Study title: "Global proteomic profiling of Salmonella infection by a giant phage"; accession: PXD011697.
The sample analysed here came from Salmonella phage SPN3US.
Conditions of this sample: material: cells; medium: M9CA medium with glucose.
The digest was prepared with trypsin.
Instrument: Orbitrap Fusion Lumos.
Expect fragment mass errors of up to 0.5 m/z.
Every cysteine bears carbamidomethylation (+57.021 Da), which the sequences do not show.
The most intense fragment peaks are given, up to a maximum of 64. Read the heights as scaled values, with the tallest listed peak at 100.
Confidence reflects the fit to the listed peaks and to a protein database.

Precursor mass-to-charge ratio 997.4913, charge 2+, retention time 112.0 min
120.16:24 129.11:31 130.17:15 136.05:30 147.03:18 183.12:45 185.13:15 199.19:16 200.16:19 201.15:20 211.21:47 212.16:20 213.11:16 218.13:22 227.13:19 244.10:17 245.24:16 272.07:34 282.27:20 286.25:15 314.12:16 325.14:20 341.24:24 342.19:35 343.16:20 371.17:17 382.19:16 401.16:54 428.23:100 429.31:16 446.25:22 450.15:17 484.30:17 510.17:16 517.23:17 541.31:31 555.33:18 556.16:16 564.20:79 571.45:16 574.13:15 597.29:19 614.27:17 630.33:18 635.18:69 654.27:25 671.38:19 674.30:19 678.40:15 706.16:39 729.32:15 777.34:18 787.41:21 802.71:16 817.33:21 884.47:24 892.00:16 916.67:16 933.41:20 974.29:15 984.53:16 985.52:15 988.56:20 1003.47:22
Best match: [Gln->pyro-Glu]-QCEYAAADVWYLLPIAK (0.99)
Formula: C94H136N20O26S; Precursor error: +1.3 ppm; Bonds covered: 13 of 16; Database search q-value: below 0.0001; Order taken from the database: Q1-C2, D8-V9, P14-I15
Peak assignments:
y1: 147.03
y2: 218.13
y4: 428.23
y5: 541.31
y6: 654.27
y7: 817.33
y8: 1003.47
b2: 272.07
b3: 401.16
b4: 564.20
b5: 635.18
b6: 706.16
b7: 777.34
y1-H2O: 129.11
y2-H2O: 200.16
y3-NH3: 314.12
b9-NH3: 974.29
a2: 244.10
precursor-H2O^2+: 988.56
immonium Y: 136.05
y4 M+1: 429.31